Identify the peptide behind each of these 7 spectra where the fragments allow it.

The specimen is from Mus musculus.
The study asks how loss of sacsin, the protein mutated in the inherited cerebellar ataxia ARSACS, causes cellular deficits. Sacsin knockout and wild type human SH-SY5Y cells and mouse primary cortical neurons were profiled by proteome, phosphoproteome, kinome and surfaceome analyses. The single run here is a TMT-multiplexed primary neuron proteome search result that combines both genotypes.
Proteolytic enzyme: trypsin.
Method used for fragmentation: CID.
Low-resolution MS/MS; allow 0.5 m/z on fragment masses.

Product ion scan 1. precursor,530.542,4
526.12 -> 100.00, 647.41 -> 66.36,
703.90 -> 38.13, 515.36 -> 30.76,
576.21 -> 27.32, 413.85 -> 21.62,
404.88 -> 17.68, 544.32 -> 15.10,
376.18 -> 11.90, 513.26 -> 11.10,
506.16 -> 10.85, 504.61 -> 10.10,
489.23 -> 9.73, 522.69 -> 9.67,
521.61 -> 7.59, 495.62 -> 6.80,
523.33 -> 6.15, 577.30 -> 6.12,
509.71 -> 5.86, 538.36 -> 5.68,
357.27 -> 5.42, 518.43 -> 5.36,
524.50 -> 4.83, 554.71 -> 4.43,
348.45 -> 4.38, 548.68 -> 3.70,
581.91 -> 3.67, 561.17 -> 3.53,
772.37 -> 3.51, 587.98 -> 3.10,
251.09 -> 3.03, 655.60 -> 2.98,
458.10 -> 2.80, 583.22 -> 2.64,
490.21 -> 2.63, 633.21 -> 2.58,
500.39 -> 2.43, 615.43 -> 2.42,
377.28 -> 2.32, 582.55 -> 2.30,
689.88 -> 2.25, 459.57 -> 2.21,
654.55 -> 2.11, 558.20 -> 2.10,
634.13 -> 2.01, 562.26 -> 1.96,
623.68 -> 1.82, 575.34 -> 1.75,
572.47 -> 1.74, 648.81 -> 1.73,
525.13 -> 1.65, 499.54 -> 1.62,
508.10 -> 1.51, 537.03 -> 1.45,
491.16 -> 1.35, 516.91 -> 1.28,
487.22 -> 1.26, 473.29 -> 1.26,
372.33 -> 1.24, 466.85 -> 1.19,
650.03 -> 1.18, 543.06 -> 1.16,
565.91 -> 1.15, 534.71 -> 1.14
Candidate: (tmt)-LDREYEEEIHSLK(tmt)
Confidence in the match: 99%
Other candidates: -
Peak identities: y1 (376.18), y1 iso1 (377.28), y5²⁺ (413.85), b2 (458.10), y2 (489.23), y2 iso1 (490.21), b10³⁺ (515.36), precursor-H2O⁴⁺ (526.12), b11³⁺ (544.32), y3 (576.21), y3 iso1 (577.30), b8²⁺ (647.41), b9²⁺ (703.90), b10²⁺ (772.37)

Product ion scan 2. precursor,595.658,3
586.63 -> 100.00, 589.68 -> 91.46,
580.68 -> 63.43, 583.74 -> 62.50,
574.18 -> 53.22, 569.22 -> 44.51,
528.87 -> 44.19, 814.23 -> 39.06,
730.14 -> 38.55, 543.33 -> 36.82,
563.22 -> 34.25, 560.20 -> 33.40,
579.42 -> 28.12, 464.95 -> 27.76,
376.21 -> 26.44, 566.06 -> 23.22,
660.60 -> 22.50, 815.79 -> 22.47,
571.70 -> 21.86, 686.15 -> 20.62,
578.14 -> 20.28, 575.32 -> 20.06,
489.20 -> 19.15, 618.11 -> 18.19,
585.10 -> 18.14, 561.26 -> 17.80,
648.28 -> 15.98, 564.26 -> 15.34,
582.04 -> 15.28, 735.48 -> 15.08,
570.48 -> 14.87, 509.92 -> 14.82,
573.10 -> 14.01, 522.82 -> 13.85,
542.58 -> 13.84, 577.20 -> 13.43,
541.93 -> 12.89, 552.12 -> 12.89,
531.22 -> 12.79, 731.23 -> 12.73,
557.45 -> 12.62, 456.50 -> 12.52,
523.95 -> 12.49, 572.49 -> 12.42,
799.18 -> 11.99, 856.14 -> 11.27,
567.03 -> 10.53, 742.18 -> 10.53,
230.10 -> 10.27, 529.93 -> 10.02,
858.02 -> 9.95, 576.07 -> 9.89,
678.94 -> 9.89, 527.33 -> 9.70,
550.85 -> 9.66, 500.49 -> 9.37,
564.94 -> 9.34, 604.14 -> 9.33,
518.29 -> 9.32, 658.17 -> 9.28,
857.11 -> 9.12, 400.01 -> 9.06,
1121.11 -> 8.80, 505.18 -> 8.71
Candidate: (tmt)-LQGSALQQPFHSSR
Confidence in the match: 60%
Other candidates: (tmt)-PSQGLYSSSAGSGK(tmt) isolated at M+1 (15%)
Peak identities, assuming the first: precursor-H2O³⁺ (589.68), y12²⁺ (658.17), y6 (730.14), y6 iso1 (731.23)

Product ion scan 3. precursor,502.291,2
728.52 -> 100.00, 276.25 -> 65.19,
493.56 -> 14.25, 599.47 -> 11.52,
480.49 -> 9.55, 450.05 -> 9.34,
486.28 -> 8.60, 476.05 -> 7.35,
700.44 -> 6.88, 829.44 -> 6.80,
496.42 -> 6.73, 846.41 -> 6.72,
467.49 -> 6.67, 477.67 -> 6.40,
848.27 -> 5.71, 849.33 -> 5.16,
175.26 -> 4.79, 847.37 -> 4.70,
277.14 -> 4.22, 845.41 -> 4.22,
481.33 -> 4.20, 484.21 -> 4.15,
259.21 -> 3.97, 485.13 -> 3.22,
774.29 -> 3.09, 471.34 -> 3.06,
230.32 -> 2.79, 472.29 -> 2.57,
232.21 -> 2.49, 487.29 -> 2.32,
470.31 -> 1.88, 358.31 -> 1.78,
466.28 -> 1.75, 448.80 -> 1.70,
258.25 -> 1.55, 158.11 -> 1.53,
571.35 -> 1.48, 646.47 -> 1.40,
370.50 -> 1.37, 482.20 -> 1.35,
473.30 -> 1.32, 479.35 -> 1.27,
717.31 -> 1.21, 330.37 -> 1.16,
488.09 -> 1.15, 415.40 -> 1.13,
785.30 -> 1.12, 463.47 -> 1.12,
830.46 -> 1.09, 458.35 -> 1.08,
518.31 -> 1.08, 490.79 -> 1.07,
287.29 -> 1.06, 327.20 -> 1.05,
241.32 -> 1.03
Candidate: (tmt)-GAQIETR
Confidence in the match: 98%
Other candidates: -
Peak identities: y1 (175.26), y2 (276.25), b3 (486.28), b3 iso1 (487.29), precursor-H2O²⁺ (493.56), b4 (599.47), b5 (728.52), b6 (829.44), b6 iso1 (830.46)

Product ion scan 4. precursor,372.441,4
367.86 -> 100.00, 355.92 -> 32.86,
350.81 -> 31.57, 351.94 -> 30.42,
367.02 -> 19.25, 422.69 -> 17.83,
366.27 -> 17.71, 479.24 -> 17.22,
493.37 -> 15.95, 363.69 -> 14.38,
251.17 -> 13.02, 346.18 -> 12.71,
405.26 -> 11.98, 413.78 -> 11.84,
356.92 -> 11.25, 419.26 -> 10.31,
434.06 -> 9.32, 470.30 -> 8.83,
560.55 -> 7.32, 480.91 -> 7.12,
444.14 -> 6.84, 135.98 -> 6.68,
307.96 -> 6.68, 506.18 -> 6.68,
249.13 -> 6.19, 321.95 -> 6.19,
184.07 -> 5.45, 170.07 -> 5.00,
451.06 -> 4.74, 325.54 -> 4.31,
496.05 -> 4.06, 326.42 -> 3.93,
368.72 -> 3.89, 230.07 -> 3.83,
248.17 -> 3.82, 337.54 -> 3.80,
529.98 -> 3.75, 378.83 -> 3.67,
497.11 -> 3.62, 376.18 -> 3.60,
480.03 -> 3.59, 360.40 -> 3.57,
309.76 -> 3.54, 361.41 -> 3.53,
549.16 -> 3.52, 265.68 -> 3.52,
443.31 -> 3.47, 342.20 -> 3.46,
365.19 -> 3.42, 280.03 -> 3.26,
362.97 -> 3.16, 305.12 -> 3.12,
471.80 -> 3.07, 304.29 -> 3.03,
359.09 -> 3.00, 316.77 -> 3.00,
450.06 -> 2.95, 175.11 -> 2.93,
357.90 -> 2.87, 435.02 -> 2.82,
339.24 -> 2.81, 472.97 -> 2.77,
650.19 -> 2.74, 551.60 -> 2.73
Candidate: (tmt)-HYLGHTDC(cam)VR
Confidence in the match: 99%
Other candidates: -
Peak identities: y1 (175.11), a1 (339.24), b4²⁺ (350.81), b1 (367.02), precursor-H2O⁴⁺ (367.86), b8³⁺ (405.26), y7-H2O²⁺ (413.78), b5²⁺ (419.26), y7²⁺ (422.69), y3 (434.06), y3 iso1 (435.02), y8²⁺ (479.24), y4 (549.16)

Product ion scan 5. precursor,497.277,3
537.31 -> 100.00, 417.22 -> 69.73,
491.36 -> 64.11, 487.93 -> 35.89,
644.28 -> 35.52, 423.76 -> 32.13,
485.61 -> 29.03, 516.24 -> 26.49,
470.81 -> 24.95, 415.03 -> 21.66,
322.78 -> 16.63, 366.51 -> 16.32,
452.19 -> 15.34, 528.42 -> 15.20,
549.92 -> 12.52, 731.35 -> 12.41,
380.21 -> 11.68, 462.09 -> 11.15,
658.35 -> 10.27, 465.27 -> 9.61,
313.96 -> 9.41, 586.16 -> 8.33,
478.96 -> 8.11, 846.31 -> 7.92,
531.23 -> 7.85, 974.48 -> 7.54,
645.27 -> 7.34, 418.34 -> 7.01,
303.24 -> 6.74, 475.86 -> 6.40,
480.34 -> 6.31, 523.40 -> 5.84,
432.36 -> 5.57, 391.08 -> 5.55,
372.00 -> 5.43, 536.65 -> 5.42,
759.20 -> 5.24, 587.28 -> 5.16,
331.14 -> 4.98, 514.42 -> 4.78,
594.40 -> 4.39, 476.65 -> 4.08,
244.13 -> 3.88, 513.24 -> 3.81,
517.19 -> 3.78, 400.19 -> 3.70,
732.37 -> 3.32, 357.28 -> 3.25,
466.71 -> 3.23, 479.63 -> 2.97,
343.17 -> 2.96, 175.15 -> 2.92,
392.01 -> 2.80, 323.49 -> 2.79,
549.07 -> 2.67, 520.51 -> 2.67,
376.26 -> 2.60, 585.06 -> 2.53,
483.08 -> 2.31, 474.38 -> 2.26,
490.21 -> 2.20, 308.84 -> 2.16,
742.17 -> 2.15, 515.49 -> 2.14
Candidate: (tmt)-LSTLSDQVNQR
Confidence in the match: 99%
Other candidates: -
Peak identities: y1 (175.15), y2 (303.24), y5²⁺ (322.78), b1 (343.17), b5²⁺ (366.51), y6²⁺ (380.21), y3 (417.22), y3 iso1 (418.34), y7²⁺ or b6²⁺ (423.76), b7-H2O²⁺ (478.96), y8²⁺ (480.34), b7²⁺ (487.93), precursor-H2O³⁺ (491.36), b3-H2O (513.24), y4 (516.24), y4 iso1 (517.19), b8-H2O²⁺ (528.42), b3 (531.23), b8²⁺ (537.31), b9²⁺ (594.40), y5 (644.28), y5 iso1 (645.27), b10²⁺ (658.35), b5 (731.35), b5 iso1 (732.37), y6 (759.20), b7 (974.48)

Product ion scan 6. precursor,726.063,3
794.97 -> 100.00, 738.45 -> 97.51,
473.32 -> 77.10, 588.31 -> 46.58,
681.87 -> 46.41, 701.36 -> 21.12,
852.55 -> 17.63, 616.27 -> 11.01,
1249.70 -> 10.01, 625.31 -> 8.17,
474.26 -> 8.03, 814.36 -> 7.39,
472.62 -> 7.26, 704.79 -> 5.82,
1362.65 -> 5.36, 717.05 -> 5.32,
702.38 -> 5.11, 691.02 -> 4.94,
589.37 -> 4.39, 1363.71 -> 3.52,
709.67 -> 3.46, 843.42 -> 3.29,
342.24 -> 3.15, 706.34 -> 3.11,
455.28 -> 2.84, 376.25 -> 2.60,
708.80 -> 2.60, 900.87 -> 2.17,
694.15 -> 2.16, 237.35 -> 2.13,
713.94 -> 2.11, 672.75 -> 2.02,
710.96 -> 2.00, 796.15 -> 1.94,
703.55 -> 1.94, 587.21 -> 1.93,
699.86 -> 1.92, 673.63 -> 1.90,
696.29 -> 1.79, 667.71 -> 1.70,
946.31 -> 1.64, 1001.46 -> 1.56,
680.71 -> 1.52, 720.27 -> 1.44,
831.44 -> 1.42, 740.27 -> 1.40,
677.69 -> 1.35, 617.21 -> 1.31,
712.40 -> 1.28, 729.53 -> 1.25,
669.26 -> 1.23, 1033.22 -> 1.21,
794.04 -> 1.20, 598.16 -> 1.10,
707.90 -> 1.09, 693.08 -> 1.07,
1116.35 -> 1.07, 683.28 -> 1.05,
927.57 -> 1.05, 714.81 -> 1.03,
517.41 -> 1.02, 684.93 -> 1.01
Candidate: (tmt)-TGTVNEDSSEIILDPK(tmt)
Confidence in the match: 99%
Other candidates: -
Peak identities: y2²⁺ (237.35), y1 (376.25), y2-H2O (455.28), y2 (473.32), y2 iso1 (474.26), y3 or b4 (588.31), b10-H2O²⁺ or y9²⁺ (616.27), b10²⁺ (625.31), b11²⁺ (681.87), y4 (701.36), b5 (702.38), b5 iso1 (703.55), y12²⁺ or b13²⁺ (794.97), b14-H2O²⁺ (843.42), b14²⁺ (852.55), b15²⁺ (900.87), b10 (1249.70), b11 (1362.65), b11 iso1 (1363.71)

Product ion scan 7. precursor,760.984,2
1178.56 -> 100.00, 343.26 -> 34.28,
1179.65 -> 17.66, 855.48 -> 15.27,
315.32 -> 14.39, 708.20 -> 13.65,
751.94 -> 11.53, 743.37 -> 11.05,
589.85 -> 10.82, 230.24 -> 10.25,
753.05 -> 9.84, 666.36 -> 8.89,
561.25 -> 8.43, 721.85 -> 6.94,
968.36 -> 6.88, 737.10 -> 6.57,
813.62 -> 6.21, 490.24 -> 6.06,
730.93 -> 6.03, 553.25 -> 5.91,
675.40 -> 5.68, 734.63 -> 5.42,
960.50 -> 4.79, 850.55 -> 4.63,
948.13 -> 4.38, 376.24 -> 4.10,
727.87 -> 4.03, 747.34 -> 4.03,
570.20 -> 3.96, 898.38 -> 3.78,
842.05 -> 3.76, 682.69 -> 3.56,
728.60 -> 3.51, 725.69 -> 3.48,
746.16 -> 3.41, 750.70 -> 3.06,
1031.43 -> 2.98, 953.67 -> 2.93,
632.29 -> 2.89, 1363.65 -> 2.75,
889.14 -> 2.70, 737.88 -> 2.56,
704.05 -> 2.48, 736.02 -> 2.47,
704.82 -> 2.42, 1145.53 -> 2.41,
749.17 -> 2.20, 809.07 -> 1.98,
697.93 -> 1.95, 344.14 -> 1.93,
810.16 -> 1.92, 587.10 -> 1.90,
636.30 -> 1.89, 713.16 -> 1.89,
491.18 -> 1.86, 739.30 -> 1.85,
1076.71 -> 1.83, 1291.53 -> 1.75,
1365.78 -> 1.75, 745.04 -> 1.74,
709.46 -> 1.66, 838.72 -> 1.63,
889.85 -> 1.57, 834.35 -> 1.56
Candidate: (tmt)-IPILFFANK(tmt)
Confidence in the match: 99%
Other candidates: -
Peak identities: a1 (315.32), b1 (343.26), y1 (376.24), y2 (490.24), y2 iso1 (491.18), b3 (553.25), y3 (561.25), y8²⁺ (589.85), b4 (666.36), y4 (708.20), precursor-H2O²⁺ (751.94), y5 (855.48), b6 (960.50), y6 (968.36), b7 (1031.43), b8 (1145.53), y8 (1178.56), y8 iso1 (1179.65)